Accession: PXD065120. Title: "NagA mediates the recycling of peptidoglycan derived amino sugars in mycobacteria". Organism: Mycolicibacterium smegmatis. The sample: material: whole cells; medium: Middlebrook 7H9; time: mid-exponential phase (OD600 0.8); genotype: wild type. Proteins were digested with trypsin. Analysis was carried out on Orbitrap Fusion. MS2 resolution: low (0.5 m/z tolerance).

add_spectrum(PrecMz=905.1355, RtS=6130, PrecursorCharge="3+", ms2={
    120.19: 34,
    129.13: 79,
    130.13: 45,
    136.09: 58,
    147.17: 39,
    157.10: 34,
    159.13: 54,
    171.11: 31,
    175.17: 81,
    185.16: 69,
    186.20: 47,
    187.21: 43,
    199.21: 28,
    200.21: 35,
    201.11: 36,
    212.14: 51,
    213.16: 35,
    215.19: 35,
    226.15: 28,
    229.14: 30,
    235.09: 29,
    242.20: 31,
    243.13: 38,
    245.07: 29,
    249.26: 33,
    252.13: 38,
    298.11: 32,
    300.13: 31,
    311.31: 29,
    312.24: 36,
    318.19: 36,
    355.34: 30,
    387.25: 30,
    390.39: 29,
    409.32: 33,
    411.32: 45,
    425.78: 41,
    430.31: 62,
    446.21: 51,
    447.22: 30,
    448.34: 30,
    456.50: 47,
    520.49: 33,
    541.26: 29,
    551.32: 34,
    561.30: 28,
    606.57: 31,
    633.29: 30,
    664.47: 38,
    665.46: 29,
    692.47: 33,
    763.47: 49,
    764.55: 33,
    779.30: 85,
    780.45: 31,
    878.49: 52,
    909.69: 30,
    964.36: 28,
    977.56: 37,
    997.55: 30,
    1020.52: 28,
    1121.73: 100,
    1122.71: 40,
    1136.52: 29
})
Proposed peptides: {"WMQLLATHPATVTAAPNFAFDLAAR": "high, 90%"}
Chemical formula: C125H189N33O33S
Mass error: +0.0 ppm
Share of listed intensity explained: 23%
Bonds covered: 7 of 24
Taxon: Mycolicibacterium smegmatis
Observed mass: 2712.385 Da
Order taken from the database: W1-M2, L4-A15, P16-F18, F20-D21, L22-A24
Explained peaks:
1121.73 → y10+
175.17 → y1+
430.31 → y4+
159.13 → imm(W)
446.21 → b3+
763.47 → y7+
1122.71 → y10+ iso1
318.19 → b2+
120.19 → imm(F)
692.47 → y6+
541.26 → b4-H2O+
561.30 → y10++